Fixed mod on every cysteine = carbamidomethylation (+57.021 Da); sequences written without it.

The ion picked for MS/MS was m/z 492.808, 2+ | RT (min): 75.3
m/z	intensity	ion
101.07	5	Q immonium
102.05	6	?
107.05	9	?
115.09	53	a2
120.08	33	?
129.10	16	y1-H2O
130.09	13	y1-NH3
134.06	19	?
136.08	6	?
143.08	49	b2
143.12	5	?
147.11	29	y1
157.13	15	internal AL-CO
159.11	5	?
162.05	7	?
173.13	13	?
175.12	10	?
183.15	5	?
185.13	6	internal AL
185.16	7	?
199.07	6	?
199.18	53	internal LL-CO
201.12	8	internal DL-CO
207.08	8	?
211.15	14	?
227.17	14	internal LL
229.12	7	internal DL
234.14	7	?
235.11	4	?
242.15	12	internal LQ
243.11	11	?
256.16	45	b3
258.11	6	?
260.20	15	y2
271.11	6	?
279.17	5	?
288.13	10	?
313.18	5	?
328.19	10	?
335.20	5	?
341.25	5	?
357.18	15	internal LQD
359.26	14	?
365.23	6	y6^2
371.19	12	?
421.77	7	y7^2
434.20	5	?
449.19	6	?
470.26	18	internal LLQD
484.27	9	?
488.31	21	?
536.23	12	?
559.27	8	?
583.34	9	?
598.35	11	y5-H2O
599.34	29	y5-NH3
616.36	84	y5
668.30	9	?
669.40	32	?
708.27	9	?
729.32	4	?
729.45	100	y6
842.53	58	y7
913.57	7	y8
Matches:
#1 AALLLQDLK (85%)
#2 AALLQLDLK (15%)
Elemental formula: C45H81N11O13; Intensity explained: 64%; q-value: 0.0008; Order not fixed by the main ion series: L5-D7

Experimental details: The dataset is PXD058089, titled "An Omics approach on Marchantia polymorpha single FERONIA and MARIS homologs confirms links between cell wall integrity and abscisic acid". Species of origin: Marchantia polymorpha. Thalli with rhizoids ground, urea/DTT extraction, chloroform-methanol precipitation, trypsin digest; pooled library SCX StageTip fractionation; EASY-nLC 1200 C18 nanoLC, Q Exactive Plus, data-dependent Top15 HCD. Sample conditions: run type: fraction series; material: thallus with rhizoids; pooled conditions: Tak-1, Tak-2, Mpfer-1, Mpmri-1; extract: strong cation exchange fractionation; fraction: SCX fraction 6. Protein cleavage by trypsin. Acquisition details: instrument Q Exactive Plus, fragmentation HCD.